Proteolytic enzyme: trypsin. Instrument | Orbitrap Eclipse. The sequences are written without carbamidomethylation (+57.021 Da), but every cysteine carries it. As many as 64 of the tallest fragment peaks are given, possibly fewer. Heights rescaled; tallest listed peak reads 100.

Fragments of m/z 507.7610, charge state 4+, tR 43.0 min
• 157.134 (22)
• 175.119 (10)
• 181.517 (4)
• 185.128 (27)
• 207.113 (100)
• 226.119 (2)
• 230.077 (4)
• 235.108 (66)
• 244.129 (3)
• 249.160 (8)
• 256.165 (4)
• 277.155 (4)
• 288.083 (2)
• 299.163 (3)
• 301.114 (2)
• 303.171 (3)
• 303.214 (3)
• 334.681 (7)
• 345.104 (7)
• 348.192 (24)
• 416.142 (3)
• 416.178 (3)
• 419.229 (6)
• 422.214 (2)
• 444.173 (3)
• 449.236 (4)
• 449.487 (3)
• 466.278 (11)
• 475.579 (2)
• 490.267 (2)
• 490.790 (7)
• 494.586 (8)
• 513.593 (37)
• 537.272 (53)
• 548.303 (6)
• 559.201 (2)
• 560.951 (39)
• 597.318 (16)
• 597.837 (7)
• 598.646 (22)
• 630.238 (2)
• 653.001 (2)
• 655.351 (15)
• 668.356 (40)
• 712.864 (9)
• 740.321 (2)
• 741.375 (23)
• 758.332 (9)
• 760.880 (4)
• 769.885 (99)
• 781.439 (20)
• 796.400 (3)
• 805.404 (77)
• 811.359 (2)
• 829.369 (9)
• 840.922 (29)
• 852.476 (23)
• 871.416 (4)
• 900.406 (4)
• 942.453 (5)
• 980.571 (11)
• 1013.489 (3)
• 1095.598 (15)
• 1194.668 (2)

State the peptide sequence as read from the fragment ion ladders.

With a charge of 4+, the precursor at m/z 507.7610 amounts to 2027.015 Da as a neutral molecule.

y ions: C-terminus first, starting mass water plus a proton (19.018):
y1 175.119: +156.101 = R
y2 303.214: +128.095 = K
y3 466.278: +163.064 = Y
y4 597.318: +131.040 = M
y5 668.356: +71.038 = A
y6 781.439: +113.083 = L/I
y7 852.476: +71.037 = A
y8 980.571: +128.095 = K
y9 1095.598: +115.027 = D
y10 1194.668: +99.070 = V
Mass difference, last y ion to MH+: 833.35 = unidentified residues

b ladder from the N-terminus, baseline proton = 1.007:
b2 235.108: +234.101 = perhaps A + Y, or F + S, or H + P (order unknown)
b3 348.192: +113.084 = L/I
b4 419.229: +71.037 = A
b5 490.267: +71.038 = A

From b 490.267, y 1194.668 and the neutral mass: 344.09 = unidentified residues

Reading, N- to C-terminus: [gap 234.101]LAA[gap 344.09]VDKALAMYKR (unresolved stretches are given as masses). L stands for leucine or isoleucine, which have the same mass.

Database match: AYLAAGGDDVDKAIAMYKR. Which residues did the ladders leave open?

AY accounts for the 234.101 gap (calc. 234.100).
GGDD accounts for the 344.09 gap (calc. 344.097).
The peptide's calculated mass is 2027.015 Da.

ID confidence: confident
Peaks accounted for: 175.119 y1; 303.214 y2; 466.278 y3; 597.318 y4; 299.163 y4^2; 668.356 y5; 334.681 y5^2; 781.439 y6; 852.476 y7; 980.571 y8; 490.790 y8^2; 1095.598 y9; 548.303 y9^2; 1194.668 y10; 597.837 y10^2; 655.351 y11^2; 712.864 y12^2; 475.579 y12^3; 741.375 y13^2; 494.586 y13^3; 769.885 y14^2; 513.593 y14^3; 805.404 y15^2; 537.272 y15^3; 840.922 y16^2; 560.951 y16^3; 598.646 y17^3; 449.236 y17^4; 653.001 y18^3; 235.108 b2; 348.192 b3; 419.229 b4; 490.267 b5; 760.880 y14-18^2; 796.400 y15-18^2; 207.113 a2; 157.134 internal-LA-28; 185.128 internal-LA; 230.077 internal-GGD; 244.129 internal-DK; 249.160 internal-YL-28; 256.165 internal-LAA; 277.155 internal-YL; 288.083 internal-GDD; 301.114 internal-AGGD; 345.104 internal-GGDD; 449.487 y17^4+i